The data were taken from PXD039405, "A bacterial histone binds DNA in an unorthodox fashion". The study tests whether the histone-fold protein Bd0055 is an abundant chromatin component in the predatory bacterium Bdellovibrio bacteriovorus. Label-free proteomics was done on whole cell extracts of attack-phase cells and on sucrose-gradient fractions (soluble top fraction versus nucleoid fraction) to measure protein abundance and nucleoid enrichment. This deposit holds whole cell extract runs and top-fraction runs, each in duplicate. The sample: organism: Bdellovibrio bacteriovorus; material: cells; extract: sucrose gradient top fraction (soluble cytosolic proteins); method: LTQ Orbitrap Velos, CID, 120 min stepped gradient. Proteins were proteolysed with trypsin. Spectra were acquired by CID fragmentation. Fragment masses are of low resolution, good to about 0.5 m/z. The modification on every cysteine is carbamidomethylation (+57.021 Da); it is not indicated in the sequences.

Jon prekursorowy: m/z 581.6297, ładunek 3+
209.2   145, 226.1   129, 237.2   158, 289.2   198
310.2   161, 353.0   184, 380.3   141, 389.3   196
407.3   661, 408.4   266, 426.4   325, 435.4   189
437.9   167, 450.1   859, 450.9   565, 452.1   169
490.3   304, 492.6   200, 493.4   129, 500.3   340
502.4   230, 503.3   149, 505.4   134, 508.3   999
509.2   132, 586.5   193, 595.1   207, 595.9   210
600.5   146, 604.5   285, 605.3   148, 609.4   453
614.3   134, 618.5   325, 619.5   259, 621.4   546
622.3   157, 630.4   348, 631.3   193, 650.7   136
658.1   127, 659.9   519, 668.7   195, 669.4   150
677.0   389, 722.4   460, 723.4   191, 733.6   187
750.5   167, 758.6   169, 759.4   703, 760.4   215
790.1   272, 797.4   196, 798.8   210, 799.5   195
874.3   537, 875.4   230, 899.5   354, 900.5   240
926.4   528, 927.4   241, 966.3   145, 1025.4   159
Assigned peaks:
b2-NH3: 209.2
b2: 226.1
y2: 310.2
b6++: 380.3
b3 or y3-H2O: 389.3
y3: 407.3
y7++: 435.4
b7++: 437.9
b4-NH3: 500.3
b8-H2O++: 502.4
y4: 508.3
y4 M+1: 509.2
b10-H2O++: 609.4
b10++: 618.5
y5: 621.4
y5 M+1: 622.3
b5: 630.4
b11-H2O++: 659.9
y6: 722.4
y6 M+1: 723.4
b6 or y12++: 759.4
b13-H2O++: 790.1
b7: 874.3
b7 M+1: 875.4
Potential peptides:
1) KPYQLEDM[Oxidation]TITPYK [0.99]
Molecular formula: C79H123N17O25S
Monoisotopic mass: 1741.8597 Da
Cleavages seen: 9 of 13
Source protein: Metallo-beta-lactamase superfamily protein (Bd3353, Q6MI25)
Neutral mass: 1741.867 Da